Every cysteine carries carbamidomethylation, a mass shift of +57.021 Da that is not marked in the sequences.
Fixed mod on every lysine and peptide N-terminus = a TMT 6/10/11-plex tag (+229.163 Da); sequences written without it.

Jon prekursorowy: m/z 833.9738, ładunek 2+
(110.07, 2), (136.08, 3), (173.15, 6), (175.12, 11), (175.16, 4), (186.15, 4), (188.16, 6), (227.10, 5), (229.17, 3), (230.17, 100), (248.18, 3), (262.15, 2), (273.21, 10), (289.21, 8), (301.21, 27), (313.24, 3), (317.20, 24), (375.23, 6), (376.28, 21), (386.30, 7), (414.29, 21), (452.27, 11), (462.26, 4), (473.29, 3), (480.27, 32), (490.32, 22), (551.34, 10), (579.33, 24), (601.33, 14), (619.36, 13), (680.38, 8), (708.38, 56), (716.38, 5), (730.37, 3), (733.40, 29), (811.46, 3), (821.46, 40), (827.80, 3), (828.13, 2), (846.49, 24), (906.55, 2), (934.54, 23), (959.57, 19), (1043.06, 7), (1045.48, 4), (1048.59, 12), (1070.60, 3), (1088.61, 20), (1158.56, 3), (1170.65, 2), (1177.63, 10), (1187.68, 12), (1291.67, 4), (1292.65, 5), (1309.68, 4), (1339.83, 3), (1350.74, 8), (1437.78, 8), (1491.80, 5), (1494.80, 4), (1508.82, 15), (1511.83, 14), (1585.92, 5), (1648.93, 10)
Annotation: 376.28 -> y1 | 490.32 -> y2 | 619.36 -> y3 | 733.40 -> y4 | 846.49 -> y5 | 959.57 -> y6 | 1088.61 -> y7 | 1187.68 -> y8 | 1350.74 -> y9 | 317.20 -> b1 | 480.27 -> b2 | 579.33 -> b3 | 708.38 -> b4 | 821.46 -> b5 | 934.54 -> b6 | 1048.59 -> b7 | 1177.63 -> b8 | 1291.67 -> b9 | 473.29 -> y2-NH3 | 716.38 -> y4-NH3 | 1070.60 -> y7-H2O | 1170.65 -> y8-NH3 | 462.26 -> b2-H2O | 289.21 -> a1 | 452.27 -> a2 | 551.34 -> a3 | 680.38 -> a4 | 906.55 -> a6 | 136.08 -> imm(Y) | 230.17 -> tag ion
Leading candidate: SYVELLNENK, high, 99%
Mods: only the fixed ones
Chemical formula: C69[13C]8H125N15[15N]2O23
Monoisotopic mass: 1665.9343 Da
Precursor mass error: -0.8 ppm
Bonds covered: 9 of 9
Observed mass: 1665.933 Da
Residues whose order the peaks leave open: none

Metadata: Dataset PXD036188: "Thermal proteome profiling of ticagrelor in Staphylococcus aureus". The sample was prepared from Staphylococcus aureus. Recorded for this sample: tmt mix: ticagrelor doses and temperatures (2D thermal proteome profiling). Digest: trypsin. These spectra were measured on Q Exactive.